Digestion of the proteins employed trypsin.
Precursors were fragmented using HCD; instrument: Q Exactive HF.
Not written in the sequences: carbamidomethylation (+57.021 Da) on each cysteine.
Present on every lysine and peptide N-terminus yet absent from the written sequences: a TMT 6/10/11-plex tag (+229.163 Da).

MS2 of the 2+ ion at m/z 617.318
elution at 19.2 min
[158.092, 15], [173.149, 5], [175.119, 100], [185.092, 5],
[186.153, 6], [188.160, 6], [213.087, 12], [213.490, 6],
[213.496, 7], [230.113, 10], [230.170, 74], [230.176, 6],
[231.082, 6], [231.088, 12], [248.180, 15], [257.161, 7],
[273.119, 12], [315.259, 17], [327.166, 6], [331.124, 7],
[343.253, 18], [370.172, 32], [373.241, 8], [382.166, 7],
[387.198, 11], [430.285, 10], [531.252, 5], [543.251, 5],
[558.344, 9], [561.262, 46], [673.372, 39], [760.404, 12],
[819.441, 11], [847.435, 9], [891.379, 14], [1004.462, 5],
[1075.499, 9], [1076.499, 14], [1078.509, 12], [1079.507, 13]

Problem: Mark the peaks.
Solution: 158.092 [y1-NH3], 175.119 [y1], 185.092 [internal SP], 213.087 [internal PD], 230.170 [cleaved tag], 273.119 [y2-NH3], 315.259 [a1], 331.124 [internal SQD], 343.253 [b1], 370.172 [y3-NH3], 387.198 [y3], 430.285 [b2], 543.251 [y5-H2O], 558.344 [b3], 561.262 [y5], 673.372 [b4], 760.404 [b5], 819.441 [a6], 847.435 [b6], 891.379 [y8]

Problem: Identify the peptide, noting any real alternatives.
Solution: LSQDSSPDR (99%)

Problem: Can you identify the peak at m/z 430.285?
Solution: At m/z 430.285: b2, corresponding to the first 2 residues (LS), charge 1+.

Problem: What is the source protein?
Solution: Rho guanine nucleotide exchange factor 10 (Arhgef10, Q8C033), residues 521 to 529.

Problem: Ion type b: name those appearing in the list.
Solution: b1, b2, b3, b4, b5 and b6.

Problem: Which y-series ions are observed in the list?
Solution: y1, y3, y5 and y8.